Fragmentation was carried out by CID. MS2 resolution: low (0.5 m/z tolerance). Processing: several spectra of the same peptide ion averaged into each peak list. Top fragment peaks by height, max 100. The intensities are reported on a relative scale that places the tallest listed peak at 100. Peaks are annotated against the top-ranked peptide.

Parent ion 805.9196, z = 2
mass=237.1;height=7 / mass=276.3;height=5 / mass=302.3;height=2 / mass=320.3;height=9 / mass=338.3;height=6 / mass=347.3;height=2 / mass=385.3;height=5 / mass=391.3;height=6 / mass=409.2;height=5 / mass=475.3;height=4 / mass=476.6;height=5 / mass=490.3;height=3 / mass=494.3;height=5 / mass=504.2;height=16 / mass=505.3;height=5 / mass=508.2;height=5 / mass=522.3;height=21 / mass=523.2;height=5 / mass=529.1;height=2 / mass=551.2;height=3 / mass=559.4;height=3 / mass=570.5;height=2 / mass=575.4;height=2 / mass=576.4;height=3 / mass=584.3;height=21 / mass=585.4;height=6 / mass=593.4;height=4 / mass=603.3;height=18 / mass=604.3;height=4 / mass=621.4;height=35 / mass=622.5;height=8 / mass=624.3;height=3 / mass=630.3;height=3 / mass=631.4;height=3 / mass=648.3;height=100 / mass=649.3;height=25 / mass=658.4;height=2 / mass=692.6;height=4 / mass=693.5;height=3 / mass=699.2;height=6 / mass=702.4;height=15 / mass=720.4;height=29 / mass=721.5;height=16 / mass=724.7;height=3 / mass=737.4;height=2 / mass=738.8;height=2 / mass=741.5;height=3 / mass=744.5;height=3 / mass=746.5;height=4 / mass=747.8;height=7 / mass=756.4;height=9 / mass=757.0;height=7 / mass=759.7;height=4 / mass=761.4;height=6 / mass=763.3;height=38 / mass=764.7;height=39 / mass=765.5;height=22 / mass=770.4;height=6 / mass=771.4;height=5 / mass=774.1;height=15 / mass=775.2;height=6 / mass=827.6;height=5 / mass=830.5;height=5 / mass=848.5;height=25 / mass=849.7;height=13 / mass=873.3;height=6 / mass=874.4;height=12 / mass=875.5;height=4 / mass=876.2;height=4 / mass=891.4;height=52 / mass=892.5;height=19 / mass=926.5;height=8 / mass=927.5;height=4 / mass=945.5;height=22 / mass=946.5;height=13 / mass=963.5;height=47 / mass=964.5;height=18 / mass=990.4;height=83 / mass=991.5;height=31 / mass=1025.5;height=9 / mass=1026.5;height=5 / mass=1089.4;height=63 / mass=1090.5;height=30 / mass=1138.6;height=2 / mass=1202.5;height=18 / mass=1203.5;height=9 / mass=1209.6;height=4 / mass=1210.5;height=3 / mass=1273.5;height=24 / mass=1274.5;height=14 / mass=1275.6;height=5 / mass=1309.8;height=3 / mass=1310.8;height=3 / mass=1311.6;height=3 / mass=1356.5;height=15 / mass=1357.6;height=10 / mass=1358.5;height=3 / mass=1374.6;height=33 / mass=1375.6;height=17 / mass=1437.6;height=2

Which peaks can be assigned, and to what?
551.2 y4+ | 648.3 y5+ | 763.3 y6+ | 891.4 y7+ | 990.4 y8+ | 1089.4 y9+ | 1202.5 y10+ | 1273.5 y11+ | 1374.6 y12+ | 756.4 y13++ | 237.1 b2+ | 409.2 b4+ | 522.3 b5+ | 621.4 b6+ | 720.4 b7+ | 848.5 b8+ | 963.5 b9+ | 630.3 y5-H2O+ | 873.3 y7-H2O+ | 874.4 y7-NH3+ | 391.3 b4-H2O+ | 504.2 b5-H2O+ | 603.3 b6-H2O+ | 702.4 b7-H2O+ | 830.5 b8-H2O+ | 945.5 b9-H2O+ | 494.3 a5+ | 505.3 b5-H2O+ isotope | 523.2 b5+ isotope | 622.5 b6+ isotope | 649.3 y5+ isotope | 721.5 b7+ isotope | 875.5 y7-NH3+ isotope | 892.5 y7+ isotope | 964.5 b9+ isotope | 991.5 y8+ isotope | 1090.5 y9+ isotope | 1203.5 y10+ isotope | 1274.5 y11+ isotope | 1375.6 y12+ isotope

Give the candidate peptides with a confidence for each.
  VHTAIVVQDPTM[Oxidation]QR - 99%

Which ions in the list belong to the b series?
b2, b4, b5, b6, b7, b8 and b9.

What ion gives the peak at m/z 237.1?
m/z 237.1 is b2+: the first 2 residues (VH), charge 1+.

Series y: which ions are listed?
y4, y5, y6, y7, y8, y9, y10, y11, y12 and y13.